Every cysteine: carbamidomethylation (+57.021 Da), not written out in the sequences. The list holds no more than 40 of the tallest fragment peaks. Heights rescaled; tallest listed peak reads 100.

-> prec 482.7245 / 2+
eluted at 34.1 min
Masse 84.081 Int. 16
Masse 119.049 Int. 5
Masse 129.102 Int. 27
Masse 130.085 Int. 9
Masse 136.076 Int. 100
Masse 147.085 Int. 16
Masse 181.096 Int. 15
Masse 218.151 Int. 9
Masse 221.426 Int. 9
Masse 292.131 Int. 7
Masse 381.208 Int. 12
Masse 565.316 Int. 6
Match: YQEYYAK - high
Formula: C46H61N9O14 | Calculated mass: 963.4338 Da | Error: +0.7 ppm | Matched intensity: 78% | Backbone bonds with an ion: 3 of 6 | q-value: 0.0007 | From protein: Oligoendopeptidase F (pepF, A0A0H2ZL72) | Protein positions: 88-94 | Precursor neutral mass: 963.434 Da | Residues the ladder does not order: Y1-Q2, E3-Y4, A6-K7
Identified fragments: y2 at 218.15 | y3 at 381.21 | b2 at 292.13 | y1-18 at 129.10 | y1-17 at 130.09 | imm(K-17) at 84.08 | imm(Y) at 136.08

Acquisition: Organisms in this study: Streptococcus pneumoniae TIGR4 and Streptococcus pneumoniae D39. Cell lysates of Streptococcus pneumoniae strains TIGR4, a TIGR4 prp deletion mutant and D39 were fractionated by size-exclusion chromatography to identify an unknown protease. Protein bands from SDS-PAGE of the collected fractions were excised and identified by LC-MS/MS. Filtered lysates separated on Superdex 75 SEC; fractions 4-5 concentrated (10 kDa cutoff), run on 12% SDS-PAGE, Coomassie-stained bands excised and trypsin-digested; LC-MS/MS on Q Exactive HF. The proteins were cleaved with trypsin. Recorded on Q Exactive HF.